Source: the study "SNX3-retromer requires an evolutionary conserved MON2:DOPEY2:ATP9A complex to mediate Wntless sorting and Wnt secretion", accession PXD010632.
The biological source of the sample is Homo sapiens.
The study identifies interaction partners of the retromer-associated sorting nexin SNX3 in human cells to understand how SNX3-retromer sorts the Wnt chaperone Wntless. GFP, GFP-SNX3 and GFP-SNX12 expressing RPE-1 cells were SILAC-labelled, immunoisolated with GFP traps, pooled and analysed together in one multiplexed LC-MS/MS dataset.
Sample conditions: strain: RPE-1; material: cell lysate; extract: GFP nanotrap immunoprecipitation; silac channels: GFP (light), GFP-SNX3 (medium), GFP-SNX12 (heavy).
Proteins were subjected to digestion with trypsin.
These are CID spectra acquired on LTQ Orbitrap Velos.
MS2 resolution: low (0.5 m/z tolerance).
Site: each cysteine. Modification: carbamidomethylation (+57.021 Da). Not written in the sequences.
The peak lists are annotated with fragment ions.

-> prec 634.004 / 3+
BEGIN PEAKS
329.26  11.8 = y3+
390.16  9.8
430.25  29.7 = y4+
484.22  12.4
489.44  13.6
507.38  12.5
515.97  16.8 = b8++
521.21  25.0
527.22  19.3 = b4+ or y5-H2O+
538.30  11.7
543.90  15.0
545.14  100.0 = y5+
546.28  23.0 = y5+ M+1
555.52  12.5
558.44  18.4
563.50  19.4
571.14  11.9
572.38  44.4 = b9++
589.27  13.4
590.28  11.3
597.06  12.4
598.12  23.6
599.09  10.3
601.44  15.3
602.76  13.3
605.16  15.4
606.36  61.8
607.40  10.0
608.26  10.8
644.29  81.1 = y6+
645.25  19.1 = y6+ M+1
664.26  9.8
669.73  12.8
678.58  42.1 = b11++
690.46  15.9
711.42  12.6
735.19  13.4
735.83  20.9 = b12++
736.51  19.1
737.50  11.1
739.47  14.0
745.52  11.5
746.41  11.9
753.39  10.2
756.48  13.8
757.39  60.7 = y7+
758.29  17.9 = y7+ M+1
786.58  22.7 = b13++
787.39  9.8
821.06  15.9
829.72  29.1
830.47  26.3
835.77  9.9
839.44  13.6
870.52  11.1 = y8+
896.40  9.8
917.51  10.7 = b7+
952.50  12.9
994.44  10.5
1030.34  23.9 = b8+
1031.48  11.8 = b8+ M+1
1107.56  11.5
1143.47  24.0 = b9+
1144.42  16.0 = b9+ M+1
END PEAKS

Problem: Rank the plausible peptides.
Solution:
1. FK(+8)NENFEIIIVDTSGR(+10), 99%

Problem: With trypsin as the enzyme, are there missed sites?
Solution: Missed sites: 0.

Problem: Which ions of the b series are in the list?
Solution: b7, b8, b9, b11, b12 and b13.